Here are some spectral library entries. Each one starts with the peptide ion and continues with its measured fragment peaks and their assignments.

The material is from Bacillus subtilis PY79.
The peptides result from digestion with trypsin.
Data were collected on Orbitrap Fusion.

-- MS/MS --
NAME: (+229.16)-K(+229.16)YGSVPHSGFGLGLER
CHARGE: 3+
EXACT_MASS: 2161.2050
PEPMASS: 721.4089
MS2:
259.267: 100%
894.547: 87% = b4+
965.622: 85% = a5+
935.498: 57% = y9+
866.553: 57% = a4+
993.617: 47% = b5+
2005.092: 38%
1169.610: 34% = y11+
230.171: 27% = intact tag
2162.221: 23% = p+
848.466: 23% = y8+
248.181: 22%
1072.558: 22% = y10+
110.071: 21% = Imm-H
235.119: 20% = int. PH
807.511: 13% = b3+
175.119: 12% = y1+
1227.729: 9% = b7+
1199.734: 9% = a7+
1284.741: 9%
207.124: 8% = int. PH-CO
808.500: 8%
587.430: 8% = b1+
178.232: 8%
1283.738: 8%
2145.209: 8%
876.534: 7% = b4-H2O+
367.230: 7%
1054.547: 7% = y10-H2O+
559.435: 6% = a1+
136.076: 6% = Imm-Y
836.488: 6%
975.607: 6% = b5-H2O+
644.377: 6% = y6+
434.282: 5%
376.277: 5%
750.495: 5% = b2+
483.816: 5%
166.061: 5%
1090.673: 5% = b6+
176.160: 5%
1151.596: 5% = y11-H2O+
172.108: 4%
791.441: 4% = y7+
917.487: 4% = y9-H2O+
1195.604: 4%
526.297: 4%
1575.880: 4% = b11+
430.299: 4%
448.279: 4%
737.419: 3%
1082.546: 3%
1314.759: 3% = b8+
1046.676: 3%
188.160: 3%
404.763: 3%
489.361: 3%
120.081: 3% = Imm-F
315.264: 3%
473.331: 3%
429.303: 3%
953.503: 3%
294.219: 3% = b1++
159.133: 2%
Probability: 0.99